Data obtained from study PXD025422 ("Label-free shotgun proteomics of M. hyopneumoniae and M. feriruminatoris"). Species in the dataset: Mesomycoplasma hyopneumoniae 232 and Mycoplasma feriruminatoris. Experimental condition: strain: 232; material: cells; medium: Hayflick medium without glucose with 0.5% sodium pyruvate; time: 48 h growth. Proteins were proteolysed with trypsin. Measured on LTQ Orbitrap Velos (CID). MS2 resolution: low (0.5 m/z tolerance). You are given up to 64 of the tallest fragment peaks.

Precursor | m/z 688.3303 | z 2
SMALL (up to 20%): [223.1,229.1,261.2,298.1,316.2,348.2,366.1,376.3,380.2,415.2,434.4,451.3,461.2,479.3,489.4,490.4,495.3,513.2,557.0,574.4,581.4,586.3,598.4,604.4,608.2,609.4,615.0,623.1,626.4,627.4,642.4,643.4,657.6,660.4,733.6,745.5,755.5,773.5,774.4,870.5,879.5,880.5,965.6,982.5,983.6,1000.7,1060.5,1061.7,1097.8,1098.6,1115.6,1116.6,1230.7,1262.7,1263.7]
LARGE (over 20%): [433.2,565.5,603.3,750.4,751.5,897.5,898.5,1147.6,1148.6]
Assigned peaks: 261.2 (y2); 376.3 (y3); 489.4 (y4); 603.3 (y5); 750.4 (y6); 897.5 (y7); 1060.5 (y8); 1147.6 (y9); 574.4 (y9++); 1262.7 (y10); 229.1 (b2); 316.2 (b3); 479.3 (b4); 626.4 (b5); 773.5 (b6); 1000.7 (b8); 1115.6 (b9); 586.3 (y5-NH3); 879.5 (y7-H2O); 880.5 (y7-NH3); 565.5 (y9-H2O++); 298.1 (b3-H2O); 461.2 (b4-H2O); 755.5 (b6-H2O); 870.5 (b7-NH3); 982.5 (b8-H2O); 983.6 (b8-NH3); 451.3 (a4); 598.4 (a5); 490.4 (y4 M+1); 604.4 (y5 M+1); 627.4 (b5 M+1); 751.5 (y6 M+1); 774.4 (b6 M+1); 898.5 (y7 M+1); 1061.7 (y8 M+1); 1116.6 (b9 M+1); 1148.6 (y9 M+1); 1263.7 (y10 M+1)
Assignment: IDSYFFNLDNK - 0.99
Modified residues: none
Chemical formula: C64H90N14O20
Theoretical neutral mass: 1374.6456 Da
Error: +0.3 ppm
Matched intensity: 81%
Bond coverage: 9 of 10
Source protein: Membrane insertase YidC/Oxa/ALB C-terminal domain-containing protein (mhp697, Q5ZZL1)
Species: Mesomycoplasma hyopneumoniae
Neutral mass: 1374.646 Da
Order not fixed by the main ion series: N10-K11